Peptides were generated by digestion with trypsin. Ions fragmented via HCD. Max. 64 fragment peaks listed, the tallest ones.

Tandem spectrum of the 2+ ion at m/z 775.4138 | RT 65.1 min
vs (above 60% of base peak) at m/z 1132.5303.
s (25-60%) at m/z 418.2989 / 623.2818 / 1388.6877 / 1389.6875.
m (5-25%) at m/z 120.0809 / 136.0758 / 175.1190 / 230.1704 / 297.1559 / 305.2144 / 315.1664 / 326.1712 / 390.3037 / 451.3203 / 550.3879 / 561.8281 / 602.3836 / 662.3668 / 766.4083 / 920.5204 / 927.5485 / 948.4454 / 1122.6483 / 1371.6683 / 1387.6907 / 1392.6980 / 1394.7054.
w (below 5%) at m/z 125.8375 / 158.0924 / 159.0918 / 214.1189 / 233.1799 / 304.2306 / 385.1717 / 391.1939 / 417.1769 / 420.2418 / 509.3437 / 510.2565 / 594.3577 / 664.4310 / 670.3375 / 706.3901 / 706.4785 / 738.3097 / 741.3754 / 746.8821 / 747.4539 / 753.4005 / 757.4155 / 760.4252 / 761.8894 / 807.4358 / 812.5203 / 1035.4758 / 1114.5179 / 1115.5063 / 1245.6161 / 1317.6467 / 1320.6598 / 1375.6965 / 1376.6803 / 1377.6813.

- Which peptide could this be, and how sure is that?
  [+304.2071]-LPSPLDMTSER (prob. 0.99)

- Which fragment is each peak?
  175.12 y1 | 391.19 y3 | 623.28 y5 | 738.31 y6 | 948.45 y8 | 1035.48 y9 | 1132.53 y10 | 418.30 b1 | 602.38 b3 | 812.52 b5 | 927.55 b6 | 158.09 y1-NH3 | 1114.52 y10-H2O | 1115.51 y10-NH3 | 390.30 a1 | 766.41 precursor-H2O 2+ | 326.17 internal-PLD | 510.26 internal-PSPLD | 305.21 whole tag

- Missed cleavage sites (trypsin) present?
  Zero missed sites.

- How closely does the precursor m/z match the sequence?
  The calculated m/z is 775.4144, so the error is -0.8 ppm.